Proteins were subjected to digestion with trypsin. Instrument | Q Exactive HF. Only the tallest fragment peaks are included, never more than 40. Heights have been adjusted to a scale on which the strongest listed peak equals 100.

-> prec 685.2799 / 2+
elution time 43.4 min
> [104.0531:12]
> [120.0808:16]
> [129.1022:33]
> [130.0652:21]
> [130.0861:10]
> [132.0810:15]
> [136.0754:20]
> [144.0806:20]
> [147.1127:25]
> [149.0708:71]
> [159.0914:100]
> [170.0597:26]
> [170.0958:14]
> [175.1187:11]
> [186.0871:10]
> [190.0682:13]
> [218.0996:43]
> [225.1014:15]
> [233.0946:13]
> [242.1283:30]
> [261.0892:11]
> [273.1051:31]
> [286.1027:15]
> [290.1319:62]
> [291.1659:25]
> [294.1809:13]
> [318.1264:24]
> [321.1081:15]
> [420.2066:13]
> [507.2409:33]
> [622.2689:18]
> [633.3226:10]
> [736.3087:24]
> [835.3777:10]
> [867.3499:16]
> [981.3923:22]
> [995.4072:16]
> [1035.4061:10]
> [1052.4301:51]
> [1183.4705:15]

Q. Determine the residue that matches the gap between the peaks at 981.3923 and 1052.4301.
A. Measured gap 71.0378 versus residue mass 71.0371: a match to alanine (A).

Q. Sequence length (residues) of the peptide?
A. The peptide has 12 residues.

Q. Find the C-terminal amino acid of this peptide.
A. It is lysine (K).

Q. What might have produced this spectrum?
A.
1. WMANMNDSEGSK (prob. 99%)

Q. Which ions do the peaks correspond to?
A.
104.0531 Imm-M
129.1022 y1-18
130.0861 y1-17
147.1127 y1
159.0914 Imm-W
186.0871 internal AN
290.1319 a2
291.1659 y3
318.1264 b2
420.2066 y4
507.2409 y5
622.2689 y6
736.3087 y7
867.3499 y8
981.3923 y9
1035.4061 y10-17
1052.4301 y10
1183.4705 y11